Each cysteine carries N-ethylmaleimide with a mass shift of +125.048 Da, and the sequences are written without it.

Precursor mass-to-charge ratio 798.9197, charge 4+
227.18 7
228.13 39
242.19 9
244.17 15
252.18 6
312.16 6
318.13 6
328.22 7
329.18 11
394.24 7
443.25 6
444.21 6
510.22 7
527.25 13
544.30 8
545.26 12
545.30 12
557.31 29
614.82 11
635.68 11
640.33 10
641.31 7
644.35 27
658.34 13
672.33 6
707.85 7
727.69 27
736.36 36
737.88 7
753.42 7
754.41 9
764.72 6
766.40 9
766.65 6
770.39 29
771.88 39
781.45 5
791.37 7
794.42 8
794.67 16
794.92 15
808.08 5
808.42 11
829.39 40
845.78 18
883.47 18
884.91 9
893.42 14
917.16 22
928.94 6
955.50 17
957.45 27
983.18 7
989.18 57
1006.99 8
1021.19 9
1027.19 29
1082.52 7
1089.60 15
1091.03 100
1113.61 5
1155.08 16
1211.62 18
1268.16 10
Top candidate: INTDTIIIKPAVGAQDAGADDNPDETILRR
Estimated probability: 99%
Modified residues: none; Elemental formula: C135H226N40O49; Calculated mass: 3191.6422 Da; Share of listed intensity explained: 83%; Backbone bonds with an ion: 21 of 29; Source protein: non-specific serine/threonine protein kinase (Pak3, A0A0B4KGS4); Location: 234-263; Organism: Drosophila melanogaster; Measured neutral mass: 3191.650 Da; Order taken from the database: P10-A11, N22-D24, E25-R30
Assigned peaks:
394.24: y6 2+
1113.61: y9
557.31: y9 2+
614.82: y10 2+
672.33: y11 2+
707.85: y12 2+
736.36: y13 2+
771.88: y14 2+
829.39: y15 2+
893.42: y16 2+
928.94: y17 2+
957.45: y18 2+
1006.99: y19 2+
1091.03: y21 2+
727.69: y21 3+
1155.08: y22 2+
770.39: y22 3+
1211.62: y23 2+
808.08: y23 3+
1268.16: y24 2+
845.78: y24 3+
883.47: y25 3+
917.16: y26 3+
955.50: y27 3+
989.18: y28 3+
1027.19: y29 3+
228.13: b2
329.18: b3
444.21: b4
545.26: b5
658.34: b6
884.91: y16-NH3 2+
1082.52: y21-NH3 2+
312.16: b3-NH3
527.25: b5-H2O
640.33: b6-H2O
641.31: b6-NH3
753.42: b7-H2O
794.42: precursor-H2O 4+
794.67: precursor-NH3 4+
227.18: II internal
242.19: IK internal
318.13: TDT internal
328.22: TII internal
443.25: DTII internal
794.92: precursor-NH3 4+ M+1
808.42: y23 3+ M+1

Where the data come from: Sampled organism(s): Drosophila melanogaster. The peptides come from proteins digested with trypsin. Tandem mass spectra were obtained on Q Exactive Plus by means of HCD fragmentation.